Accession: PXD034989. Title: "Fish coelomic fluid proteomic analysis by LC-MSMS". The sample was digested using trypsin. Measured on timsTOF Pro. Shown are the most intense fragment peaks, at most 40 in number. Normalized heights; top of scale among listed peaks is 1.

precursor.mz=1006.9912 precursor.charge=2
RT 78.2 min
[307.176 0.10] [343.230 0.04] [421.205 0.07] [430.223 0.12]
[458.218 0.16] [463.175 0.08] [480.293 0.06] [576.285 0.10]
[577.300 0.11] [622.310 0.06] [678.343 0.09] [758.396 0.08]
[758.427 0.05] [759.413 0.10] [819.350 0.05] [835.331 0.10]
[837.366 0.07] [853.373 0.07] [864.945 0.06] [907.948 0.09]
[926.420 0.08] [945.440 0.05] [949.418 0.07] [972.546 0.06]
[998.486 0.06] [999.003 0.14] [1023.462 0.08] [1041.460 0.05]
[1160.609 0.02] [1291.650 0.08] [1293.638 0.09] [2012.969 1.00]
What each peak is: [(343.230, "y3 +PVK"), (480.293, "y4 +H"), (758.396, "y6 +FM"), (972.546, "y8 +TL"), (1160.609, "y10 +TS"), (1291.650, "y11 +M"), (458.218, "b5"), (853.373, "b8 +YTM"), (1041.460, "b10 +TS"), (1023.462, "b10-H2O"), (998.486, "parent-NH3(2+)"), (2012.969, "parent"), (421.205, "internal SGLY")]
Suggested sequence: EASGLYTMTSTLFMHPVK [fairly confident]
PTMs: none
Elemental formula: C90H141N21O27S2
Monoisotopic mass: 2011.9747 Da
Error: -3.4 ppm
Share of listed intensity explained: 53%
Bond coverage: 7 of 17
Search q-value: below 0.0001
Precursor neutral mass: 2011.968 Da
Stretches of unproven order: E1-L5, Y6-T7, T9-S10, T11-L12, F13-M14, P16-K18